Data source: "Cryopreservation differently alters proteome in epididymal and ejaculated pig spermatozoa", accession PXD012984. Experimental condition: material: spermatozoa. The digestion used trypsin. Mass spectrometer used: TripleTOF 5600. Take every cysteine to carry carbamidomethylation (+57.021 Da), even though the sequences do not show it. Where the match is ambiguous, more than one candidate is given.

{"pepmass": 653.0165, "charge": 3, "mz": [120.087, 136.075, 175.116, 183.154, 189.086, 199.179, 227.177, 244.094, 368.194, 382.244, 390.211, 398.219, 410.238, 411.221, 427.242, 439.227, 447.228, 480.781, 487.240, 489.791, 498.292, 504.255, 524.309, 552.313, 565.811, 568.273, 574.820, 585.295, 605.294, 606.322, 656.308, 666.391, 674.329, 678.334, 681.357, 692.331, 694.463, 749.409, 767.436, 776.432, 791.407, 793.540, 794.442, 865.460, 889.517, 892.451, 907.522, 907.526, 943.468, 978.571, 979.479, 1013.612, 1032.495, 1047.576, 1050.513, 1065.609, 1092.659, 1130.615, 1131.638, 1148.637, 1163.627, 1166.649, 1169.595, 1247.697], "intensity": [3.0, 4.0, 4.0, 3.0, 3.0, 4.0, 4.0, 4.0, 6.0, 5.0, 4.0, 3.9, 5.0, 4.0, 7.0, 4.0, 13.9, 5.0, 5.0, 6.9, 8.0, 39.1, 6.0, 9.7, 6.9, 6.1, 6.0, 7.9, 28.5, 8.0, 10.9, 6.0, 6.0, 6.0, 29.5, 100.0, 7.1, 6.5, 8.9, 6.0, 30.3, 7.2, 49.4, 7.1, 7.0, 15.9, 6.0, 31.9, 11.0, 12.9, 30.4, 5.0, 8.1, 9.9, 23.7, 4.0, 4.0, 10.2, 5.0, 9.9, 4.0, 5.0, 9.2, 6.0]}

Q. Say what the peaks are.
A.
175.116	y1 +R
390.211	y3 +QS
447.228	y4 +G
504.255	y5 +G
605.294	y6 +T
692.331	y7 +S
791.407	y8 +V
892.451	y9 +T
979.479	y10 +S
1050.513	y11 +A
410.238	b5
552.313	b7 +AA
681.357	b8 +E
794.442	b9 +L
907.526	b10 +L
978.571	b11 +A
1065.609	b12 +S
1166.649	b13 +T
674.329	y7-H2O
1032.495	y11-H2O
776.432	b9-H2O
889.517	b10-H2O
1047.576	b12-H2O
1148.637	b13-H2O
1247.697	b14-H2O
382.244	a5
189.086	int(ST)
199.179	int(LL-CO)
227.177	int(LL)

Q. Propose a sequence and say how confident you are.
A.
#1 LAGPAAAELLASTVSTGGQSR (99%)